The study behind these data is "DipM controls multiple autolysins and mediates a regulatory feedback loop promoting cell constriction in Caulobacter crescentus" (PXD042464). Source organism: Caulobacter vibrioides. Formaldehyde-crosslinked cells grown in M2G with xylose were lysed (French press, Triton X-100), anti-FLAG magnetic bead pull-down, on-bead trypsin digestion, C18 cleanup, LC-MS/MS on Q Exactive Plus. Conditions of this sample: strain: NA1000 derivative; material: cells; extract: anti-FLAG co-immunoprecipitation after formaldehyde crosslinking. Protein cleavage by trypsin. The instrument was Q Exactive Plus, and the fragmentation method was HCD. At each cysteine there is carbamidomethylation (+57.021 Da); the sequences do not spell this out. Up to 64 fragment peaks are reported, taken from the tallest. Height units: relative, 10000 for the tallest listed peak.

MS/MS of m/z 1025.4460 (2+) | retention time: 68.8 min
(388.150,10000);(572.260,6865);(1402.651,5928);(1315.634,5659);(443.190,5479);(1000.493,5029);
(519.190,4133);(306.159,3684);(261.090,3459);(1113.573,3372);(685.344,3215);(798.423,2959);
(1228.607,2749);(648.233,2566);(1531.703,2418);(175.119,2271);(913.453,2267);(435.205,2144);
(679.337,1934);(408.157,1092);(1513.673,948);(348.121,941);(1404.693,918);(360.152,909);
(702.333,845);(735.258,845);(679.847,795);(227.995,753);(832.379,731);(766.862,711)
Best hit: (pyro)-QEFMESSDLSDIIHEMR
Confidence: high
Runners-up: none
PTMs: cyclisation to pyroglutamate on the N-terminus
Calculated mass: 2048.8819 Da
Bonds covered: 14 of 16
From protein: Protein translocase subunit SecA (secA, B8H392)
Position in protein: 676-692
Species: Caulobacter vibrioides
Order not shown by the fragments: Q1-F3
Interpreted peaks: y1 at 175.119, int ME at 261.090, y2 at 306.159, int MES at 348.121, a3 at 360.152, b3 at 388.150, int EFM at 408.157, y3 at 435.205, b4 at 519.190, y4 at 572.260, b5 at 648.233, y5 at 685.344, b6 at 735.258, y6 at 798.423, y7 at 913.453, y8 at 1000.493, y9 at 1113.573, y10 at 1228.607, y11 at 1315.634, y12 at 1402.651, y13 at 1531.703